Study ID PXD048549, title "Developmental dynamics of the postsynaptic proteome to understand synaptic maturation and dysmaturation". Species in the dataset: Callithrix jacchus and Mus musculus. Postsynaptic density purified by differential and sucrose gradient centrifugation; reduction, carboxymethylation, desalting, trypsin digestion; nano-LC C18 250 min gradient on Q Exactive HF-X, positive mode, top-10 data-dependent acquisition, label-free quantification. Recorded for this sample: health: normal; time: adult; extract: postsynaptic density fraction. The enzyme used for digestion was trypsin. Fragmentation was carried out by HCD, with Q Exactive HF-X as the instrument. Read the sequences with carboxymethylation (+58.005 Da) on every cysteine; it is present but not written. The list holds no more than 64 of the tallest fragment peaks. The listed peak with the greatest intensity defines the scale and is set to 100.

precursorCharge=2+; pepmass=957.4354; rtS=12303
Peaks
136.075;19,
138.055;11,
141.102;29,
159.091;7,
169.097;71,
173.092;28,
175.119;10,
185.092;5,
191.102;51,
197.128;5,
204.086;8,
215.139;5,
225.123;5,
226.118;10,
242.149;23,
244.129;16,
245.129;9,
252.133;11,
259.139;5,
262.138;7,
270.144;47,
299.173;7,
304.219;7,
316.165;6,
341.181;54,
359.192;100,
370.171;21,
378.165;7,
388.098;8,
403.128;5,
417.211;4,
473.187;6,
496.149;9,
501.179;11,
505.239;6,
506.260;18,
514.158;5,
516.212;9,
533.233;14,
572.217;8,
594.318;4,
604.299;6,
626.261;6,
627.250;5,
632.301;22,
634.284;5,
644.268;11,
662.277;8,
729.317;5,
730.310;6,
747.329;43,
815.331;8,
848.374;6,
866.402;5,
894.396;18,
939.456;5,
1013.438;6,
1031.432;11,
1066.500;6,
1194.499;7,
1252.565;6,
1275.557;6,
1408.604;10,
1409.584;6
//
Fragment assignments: 136.075 (immonium Y), 141.102 (int. PA-CO), 169.097 (int. PA), 173.092 (y2-H2O), 185.092 (int. PS), 191.102 (y2), 225.123 (b2-NH3), 242.149 (b2), 244.129 (y3-H2O), 245.129 (int. FP), 252.133 (int. PAT-H2O), 262.138 (y3), 270.144 (int. PAT), 299.173 (b3), 316.165 (int. FPA), 341.181 (y4-H2O), 359.192 (y4), 370.171 (int. PSGQ), 378.165 (int. YVD), 417.211 (int. FPAT), 506.260 (y5), 533.233 (int. PSGQY), 632.301 (int. PSGQYV), 634.284 (a6), 644.268 (b6-H2O), 662.277 (b6), 1013.438 (b10-H2O), 1031.432 (b10), 1194.499 (b11), 1252.565 (y12), 1275.557 (b12-H2O), 1408.604 (b13)
Potential peptides:
1. LQGCTTPSGQYVDFPATA, probability 99%
Formula: C83H124N20O30S; Error: +2.6 ppm; Explained intensity: 71%; Bond coverage: 9 of 17; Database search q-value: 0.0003; Source protein: Bassoon presynaptic cytomatrix protein (BSN, F6T4B8); Position in protein: 3027-3044; Precursor neutral mass: 1912.856 Da